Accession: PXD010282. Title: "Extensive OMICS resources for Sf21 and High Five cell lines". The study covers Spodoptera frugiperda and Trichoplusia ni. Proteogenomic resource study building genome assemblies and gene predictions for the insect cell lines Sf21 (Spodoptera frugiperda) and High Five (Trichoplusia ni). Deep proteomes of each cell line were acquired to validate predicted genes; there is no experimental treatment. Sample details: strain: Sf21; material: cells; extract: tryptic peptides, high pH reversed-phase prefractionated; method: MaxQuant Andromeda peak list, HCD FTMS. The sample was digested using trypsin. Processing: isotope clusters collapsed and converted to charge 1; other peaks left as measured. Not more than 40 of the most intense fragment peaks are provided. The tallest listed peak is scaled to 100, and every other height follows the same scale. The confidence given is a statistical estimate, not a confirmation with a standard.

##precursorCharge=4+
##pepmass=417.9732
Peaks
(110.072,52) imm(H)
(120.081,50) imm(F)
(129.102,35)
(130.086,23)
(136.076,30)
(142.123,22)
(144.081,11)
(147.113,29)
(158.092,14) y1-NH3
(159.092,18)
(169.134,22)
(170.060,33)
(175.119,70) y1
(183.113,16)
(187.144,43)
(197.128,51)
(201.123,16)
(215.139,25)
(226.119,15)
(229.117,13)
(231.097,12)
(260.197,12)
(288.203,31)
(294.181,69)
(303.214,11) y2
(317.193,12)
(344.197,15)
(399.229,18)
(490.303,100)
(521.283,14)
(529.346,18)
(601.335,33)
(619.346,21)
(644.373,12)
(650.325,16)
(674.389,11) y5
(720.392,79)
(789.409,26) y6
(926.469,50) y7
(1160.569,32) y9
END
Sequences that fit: {"APQVISFHDEEIKR": "90%"}
Theoretical neutral mass: 1667.8631 Da | Precursor error: +0.3 ppm | Explained intensity: 27% | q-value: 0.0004 | Protein match: Zinc finger protein 830 (LOC118281670, A0A2H1WP75) | Observed mass: 1667.864 Da | Residues the ladder does not order: A1-I5, S6-F7, E10-I12